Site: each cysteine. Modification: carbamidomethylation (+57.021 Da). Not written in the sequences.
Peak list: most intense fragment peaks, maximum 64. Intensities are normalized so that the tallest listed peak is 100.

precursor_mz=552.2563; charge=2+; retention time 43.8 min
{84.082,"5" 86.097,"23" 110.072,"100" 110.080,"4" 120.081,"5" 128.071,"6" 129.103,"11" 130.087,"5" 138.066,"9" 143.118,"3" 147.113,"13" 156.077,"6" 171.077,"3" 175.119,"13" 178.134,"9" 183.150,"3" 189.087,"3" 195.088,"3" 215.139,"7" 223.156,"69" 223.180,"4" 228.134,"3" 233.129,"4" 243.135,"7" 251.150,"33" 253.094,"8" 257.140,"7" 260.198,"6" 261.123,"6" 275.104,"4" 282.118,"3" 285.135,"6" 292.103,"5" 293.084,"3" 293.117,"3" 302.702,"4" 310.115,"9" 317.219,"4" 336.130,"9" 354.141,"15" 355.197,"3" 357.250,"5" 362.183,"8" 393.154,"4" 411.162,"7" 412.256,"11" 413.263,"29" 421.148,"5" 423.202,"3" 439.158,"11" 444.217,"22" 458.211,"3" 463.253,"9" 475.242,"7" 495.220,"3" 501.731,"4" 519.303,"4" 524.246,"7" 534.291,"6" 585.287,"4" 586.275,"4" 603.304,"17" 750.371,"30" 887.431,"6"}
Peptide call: TDHFQWNR
ID confidence: very strong, 99%
Runners-up: none
Formula: C49H66N16O14
Calculated monoisotopic mass: 1102.4944 Da
Matched intensity: 37%
Bond coverage: 6 of 7
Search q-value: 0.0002
Taxon: Caenorhabditis elegans
Observed mass: 1102.498 Da
Residues whose order the peaks leave open: W6-N7
Peak assignments: 110.072 (imm H) | 120.081 (imm F) | 175.119 (y1) | 189.087 (a2) | 336.130 (b3-H2O) | 354.141 (b3) | 444.217 (y6^2+) | 458.211 (y3-NH3) | 475.242 (y3) | 501.731 (y7^2+) | 585.287 (y4-H2O) | 586.275 (y4-NH3) | 603.304 (y4) | 750.371 (y5) | 887.431 (y6)

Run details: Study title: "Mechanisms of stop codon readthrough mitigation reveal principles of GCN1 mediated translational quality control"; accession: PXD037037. The study covers Caenorhabditis elegans and Homo sapiens. The proteins were cleaved with trypsin. Setup: Q Exactive HF, HCD.